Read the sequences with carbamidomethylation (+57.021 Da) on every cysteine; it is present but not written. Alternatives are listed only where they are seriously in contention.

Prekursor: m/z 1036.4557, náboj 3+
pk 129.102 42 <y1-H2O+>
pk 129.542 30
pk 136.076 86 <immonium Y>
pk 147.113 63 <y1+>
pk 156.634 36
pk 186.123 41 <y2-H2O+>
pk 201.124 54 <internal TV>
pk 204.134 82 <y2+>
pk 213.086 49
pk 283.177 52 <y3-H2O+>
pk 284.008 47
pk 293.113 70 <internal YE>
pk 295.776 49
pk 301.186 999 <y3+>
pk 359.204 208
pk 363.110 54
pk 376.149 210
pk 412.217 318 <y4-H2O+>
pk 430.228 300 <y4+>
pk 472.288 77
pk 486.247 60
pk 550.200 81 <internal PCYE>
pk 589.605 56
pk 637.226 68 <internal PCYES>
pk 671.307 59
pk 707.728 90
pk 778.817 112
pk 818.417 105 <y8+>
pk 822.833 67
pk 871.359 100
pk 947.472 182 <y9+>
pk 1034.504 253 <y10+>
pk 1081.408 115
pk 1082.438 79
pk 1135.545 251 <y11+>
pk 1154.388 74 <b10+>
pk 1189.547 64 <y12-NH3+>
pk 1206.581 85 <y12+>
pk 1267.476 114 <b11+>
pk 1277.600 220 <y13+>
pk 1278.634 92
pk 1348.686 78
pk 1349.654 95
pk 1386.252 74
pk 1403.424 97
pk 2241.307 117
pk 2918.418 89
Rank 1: DAPCYESDTDIYETVAAATSESTTVEPGK (90%)
Monoisotopic mass: 3106.3449 Da
Precursor error: +0.1 ppm
Backbone bonds with an ion: 12 of 28
Order taken from the database: D1-D10, Y12-A16, S22-V25

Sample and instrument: This sample is of Homo sapiens origin. Peptides were produced with trypsin as the protease. Fragmentation was done with HCD.